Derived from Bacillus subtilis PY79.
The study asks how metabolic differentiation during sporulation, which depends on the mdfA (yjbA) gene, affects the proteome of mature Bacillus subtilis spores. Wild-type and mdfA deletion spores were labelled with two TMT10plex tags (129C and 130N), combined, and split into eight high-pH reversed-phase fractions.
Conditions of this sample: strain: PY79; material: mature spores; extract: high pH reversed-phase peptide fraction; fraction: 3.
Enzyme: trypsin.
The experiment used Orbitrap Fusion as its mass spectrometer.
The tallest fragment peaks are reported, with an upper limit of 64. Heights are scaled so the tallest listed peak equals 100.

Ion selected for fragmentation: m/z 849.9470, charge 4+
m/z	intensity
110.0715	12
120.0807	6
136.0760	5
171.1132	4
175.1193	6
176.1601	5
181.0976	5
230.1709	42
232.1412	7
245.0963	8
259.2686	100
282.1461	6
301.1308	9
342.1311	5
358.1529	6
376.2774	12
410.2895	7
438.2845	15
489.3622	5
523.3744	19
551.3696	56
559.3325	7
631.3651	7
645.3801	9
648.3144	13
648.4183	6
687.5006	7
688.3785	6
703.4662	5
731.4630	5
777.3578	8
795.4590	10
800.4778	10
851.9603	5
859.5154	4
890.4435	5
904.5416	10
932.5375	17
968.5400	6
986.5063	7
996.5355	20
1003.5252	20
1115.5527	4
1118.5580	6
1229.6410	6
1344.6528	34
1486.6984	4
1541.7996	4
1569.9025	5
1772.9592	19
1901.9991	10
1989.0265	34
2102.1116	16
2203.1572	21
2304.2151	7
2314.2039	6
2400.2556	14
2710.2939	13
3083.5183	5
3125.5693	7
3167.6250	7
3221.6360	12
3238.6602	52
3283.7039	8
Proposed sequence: RPAILPM[+15.9949]SNPTTLSEAK[+229.1629]PEDLIEWTEGR
Confidence: high, 99%
PTMs: oxidation on M7 and a TMT 6/10/11-plex tag on K17
Chemical formula: C146[13C]4H243N38[15N]O48S
Share of listed intensity explained: 54%
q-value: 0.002
From protein: NAD-dependent malic enzyme 3 (malS, O34389)
Protein's organism: Bacillus subtilis
Precursor neutral mass: 3395.759 Da
Order taken from the database: R1-I4, S8-N9, A16-K17, P18-E19, W24-T25
Peak labels: 175.1193 is y1, 181.0976 is y3 2+, 230.1709 is cleaved tag, 232.1412 is y2, 245.0963 is PM[+15.9949] internal, 342.1311 is PED internal, 410.2895 is a4, 438.2845 is b4, 523.3744 is a5, 551.3696 is b5, 645.3801 is SEAK[+229.1629] internal, 648.3144 is y5, 648.4183 is b6, 731.4630 is b7-CH4SO, 777.3578 is y6, 795.4590 is b7, 890.4435 is y7, 932.5375 is b9-CH4SO, 968.5400 is a9, 986.5063 is y8-NH3, 996.5355 is b9, 1003.5252 is y8, 1118.5580 is y9, 1344.6528 is y11, 1772.9592 is y13, 1901.9991 is y14, 1989.0265 is y15, 2102.1116 is y16, 2203.1572 is y17, 2304.2151 is y18